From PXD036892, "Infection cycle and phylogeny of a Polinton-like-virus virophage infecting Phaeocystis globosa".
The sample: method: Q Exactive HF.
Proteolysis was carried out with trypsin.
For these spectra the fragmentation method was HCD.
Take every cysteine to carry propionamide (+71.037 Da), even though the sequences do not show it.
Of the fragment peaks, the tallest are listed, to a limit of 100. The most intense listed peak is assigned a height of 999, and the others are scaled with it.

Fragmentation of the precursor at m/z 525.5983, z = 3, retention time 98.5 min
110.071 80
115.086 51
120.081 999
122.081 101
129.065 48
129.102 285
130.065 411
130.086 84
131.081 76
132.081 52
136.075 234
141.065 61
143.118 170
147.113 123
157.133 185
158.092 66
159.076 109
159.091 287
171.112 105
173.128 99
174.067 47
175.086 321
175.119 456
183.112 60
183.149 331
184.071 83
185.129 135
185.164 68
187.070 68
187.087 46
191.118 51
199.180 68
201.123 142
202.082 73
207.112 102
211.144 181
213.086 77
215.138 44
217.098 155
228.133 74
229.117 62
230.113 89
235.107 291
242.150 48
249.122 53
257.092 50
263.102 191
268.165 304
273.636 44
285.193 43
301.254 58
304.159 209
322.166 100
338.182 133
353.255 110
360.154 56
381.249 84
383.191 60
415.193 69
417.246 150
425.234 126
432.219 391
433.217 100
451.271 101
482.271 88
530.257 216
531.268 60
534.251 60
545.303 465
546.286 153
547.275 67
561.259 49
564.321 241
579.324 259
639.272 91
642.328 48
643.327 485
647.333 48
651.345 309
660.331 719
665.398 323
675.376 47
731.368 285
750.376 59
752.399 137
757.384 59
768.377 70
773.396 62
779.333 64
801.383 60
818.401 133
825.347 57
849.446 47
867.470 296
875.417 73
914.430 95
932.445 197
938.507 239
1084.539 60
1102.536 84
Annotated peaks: y1 +R at 175.119, y2 +E at 304.159, y3 +Q at 432.219, y4 +L at 545.303, y5 +D at 660.331, y6 +A at 731.368, y7 +S at 818.401, y8 +G at 875.417, y9 +G at 932.445, y11 +GL at 1102.536, b2 +FD at 263.102, b3 +P at 360.154, b5 +LG at 530.257, b8 +LGG at 757.384, y1-NH3 at 158.092, y3-NH3 at 415.193, y5-H2O at 642.328, y7-NH3 at 801.383, y9-H2O at 914.430, y11-H2O at 1084.539, a2 at 235.107, int. GGS-H2O at 184.071, int. GGS at 202.082, int. GLG at 228.133, int. PLG at 268.165, int. PLGL at 381.249, int. DPLG at 383.191, imm(F) at 120.081
Sequences that fit:
- FDPLGLGGSADLQER [99%]
Cleavages seen: 13 of 14
Protein match: Uncharacterized protein (PANT1444_LOCUS13076, A0A7S0EXK0)
Position in protein: 164-178
Neutral mass: 1573.773 Da